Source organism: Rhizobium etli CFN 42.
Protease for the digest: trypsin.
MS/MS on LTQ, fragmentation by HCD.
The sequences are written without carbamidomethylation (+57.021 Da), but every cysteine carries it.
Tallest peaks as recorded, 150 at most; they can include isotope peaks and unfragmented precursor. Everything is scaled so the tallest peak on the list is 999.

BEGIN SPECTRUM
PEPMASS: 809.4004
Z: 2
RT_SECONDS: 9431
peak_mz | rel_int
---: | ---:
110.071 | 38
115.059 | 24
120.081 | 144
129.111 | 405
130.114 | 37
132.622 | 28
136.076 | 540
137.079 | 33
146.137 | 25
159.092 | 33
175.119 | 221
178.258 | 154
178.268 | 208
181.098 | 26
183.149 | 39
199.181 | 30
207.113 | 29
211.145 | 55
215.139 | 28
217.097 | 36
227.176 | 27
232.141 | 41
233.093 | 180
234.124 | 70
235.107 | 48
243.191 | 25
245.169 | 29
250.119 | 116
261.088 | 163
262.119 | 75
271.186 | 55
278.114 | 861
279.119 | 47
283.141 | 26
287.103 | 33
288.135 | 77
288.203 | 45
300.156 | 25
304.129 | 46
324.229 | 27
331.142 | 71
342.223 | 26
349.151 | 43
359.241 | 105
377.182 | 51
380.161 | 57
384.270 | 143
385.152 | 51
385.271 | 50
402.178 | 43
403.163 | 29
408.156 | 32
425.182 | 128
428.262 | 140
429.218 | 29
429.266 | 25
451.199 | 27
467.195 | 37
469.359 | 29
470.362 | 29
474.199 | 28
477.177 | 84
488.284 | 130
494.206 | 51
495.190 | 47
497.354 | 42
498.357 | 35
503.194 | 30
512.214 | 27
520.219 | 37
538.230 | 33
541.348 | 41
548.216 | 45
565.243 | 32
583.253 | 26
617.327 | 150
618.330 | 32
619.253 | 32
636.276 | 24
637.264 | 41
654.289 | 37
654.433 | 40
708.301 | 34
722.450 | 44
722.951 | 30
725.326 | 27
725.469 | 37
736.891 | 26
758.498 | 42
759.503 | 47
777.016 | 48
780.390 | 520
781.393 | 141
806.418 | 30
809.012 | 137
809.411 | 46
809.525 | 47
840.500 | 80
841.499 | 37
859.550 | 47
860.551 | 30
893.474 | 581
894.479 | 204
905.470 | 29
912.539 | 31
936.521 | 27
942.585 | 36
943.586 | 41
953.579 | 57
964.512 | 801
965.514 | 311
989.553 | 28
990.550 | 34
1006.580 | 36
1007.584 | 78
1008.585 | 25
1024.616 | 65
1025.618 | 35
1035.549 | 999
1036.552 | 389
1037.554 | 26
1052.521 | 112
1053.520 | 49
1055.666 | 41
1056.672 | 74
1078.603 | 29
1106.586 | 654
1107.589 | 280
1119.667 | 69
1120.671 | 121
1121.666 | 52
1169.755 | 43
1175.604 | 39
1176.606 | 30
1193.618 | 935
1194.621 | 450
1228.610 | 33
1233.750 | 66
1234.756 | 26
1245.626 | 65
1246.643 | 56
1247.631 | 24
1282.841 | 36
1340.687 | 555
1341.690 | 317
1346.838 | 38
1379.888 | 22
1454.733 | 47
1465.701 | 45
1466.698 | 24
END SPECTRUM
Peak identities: 175.119 y1 +R; 288.203 y2 +I; 359.241 y3 +A; 488.284 y4 +E; 617.327 y5 +E; 780.390 y6 +Y; 893.474 y7 +L; 964.512 y8 +A; 1035.549 y9 +A; 1106.586 y10 +A; 1193.618 y11 +S; 1340.687 y12 +F; 1454.733 y13 +N; 278.114 b2 +YN; 425.182 b3 +F; 512.214 b4 +S; 583.253 b5 +A; 654.289 b6 +A; 725.326 b7 +A; 1175.604 y11-H2O; 261.088 b2-NH3; 408.156 b3-NH3; 494.206 b4-H2O; 495.190 b4-NH3; 565.243 b5-H2O; 636.276 b6-H2O; 637.264 b6-NH3; 708.301 b7-NH3; 250.119 a2; 207.113 int. FS-CO; 217.097 int. FS-H2O; 234.124 int. NF-CO; 235.107 int. FS; 262.119 int. NF; 331.142 int. NFS-H2O; 349.151 int. NFS; 377.182 int. FSAA; 120.081 immonium F; 136.076 immonium Y; 137.079 immonium Y iso1; 279.119 b2 iso1; 618.330 y5 iso1; 781.393 y6 iso1; 894.479 y7 iso1; 965.514 y8 iso1; 1036.552 y9 iso1; 1037.554 y9 iso2; 1107.589 y10 iso1; 1176.606 y11-H2O iso1; 1194.621 y11 iso1; 1341.690 y12 iso1
Best candidate: YNFSAAALYEEAIR
Reliability: confident
Calculated mass: 1616.7835 Da; Share of listed intensity explained: 68%; Bond coverage: 13 of 13; Species: Rhizobium etli; Order taken from the database: none